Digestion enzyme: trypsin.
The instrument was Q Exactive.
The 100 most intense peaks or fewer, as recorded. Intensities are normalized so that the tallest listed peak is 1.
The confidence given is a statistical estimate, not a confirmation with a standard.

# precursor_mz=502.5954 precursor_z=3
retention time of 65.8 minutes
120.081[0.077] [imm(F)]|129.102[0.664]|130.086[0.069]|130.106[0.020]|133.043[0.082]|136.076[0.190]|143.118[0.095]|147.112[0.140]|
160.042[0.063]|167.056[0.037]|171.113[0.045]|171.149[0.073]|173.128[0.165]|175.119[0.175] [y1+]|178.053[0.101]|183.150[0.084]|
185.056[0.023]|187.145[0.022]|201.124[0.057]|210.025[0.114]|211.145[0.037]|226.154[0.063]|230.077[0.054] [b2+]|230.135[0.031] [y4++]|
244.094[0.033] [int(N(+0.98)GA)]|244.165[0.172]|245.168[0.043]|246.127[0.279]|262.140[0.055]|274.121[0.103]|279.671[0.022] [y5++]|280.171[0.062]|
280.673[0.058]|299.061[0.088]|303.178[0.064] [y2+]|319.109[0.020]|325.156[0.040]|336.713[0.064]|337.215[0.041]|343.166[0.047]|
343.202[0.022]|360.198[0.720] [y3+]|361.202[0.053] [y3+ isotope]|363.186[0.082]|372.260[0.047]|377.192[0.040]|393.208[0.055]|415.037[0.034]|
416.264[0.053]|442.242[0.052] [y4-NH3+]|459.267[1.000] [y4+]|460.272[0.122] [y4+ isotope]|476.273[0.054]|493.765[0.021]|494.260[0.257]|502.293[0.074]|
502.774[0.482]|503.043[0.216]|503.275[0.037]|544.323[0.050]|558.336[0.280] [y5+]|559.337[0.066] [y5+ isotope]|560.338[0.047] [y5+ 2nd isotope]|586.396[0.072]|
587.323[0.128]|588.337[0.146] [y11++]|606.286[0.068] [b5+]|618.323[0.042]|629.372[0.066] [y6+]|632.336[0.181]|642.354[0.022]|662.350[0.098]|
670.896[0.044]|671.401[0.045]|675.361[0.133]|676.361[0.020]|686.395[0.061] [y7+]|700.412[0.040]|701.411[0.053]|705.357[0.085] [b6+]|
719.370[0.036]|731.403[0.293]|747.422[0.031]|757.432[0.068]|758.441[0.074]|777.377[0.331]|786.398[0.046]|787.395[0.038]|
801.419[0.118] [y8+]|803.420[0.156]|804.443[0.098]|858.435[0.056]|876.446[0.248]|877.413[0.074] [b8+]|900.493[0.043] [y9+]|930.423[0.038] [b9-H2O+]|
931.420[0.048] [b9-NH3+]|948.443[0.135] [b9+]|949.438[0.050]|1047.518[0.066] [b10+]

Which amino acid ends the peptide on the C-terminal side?
Arginine (R)

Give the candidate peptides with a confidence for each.
DNTKFVN(+0.98)GAVVGQR
Assignment confidence: 99%
Other possibilities: none close

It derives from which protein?
Protein TOC75-3, chloroplastic (TOC75-3, Q9STE8), residues 637 to 650 (not unique: other genes encoding it, 4).

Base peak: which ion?
The annotation at m/z 459.267 is y4+, which stands for the last 4 residues (VGQR), charge 1+.

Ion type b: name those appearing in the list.
b2, b5, b6, b8, b9 and b10.

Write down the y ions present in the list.
y1, y2, y3, y4, y5, y6, y7, y8, y9 and y11.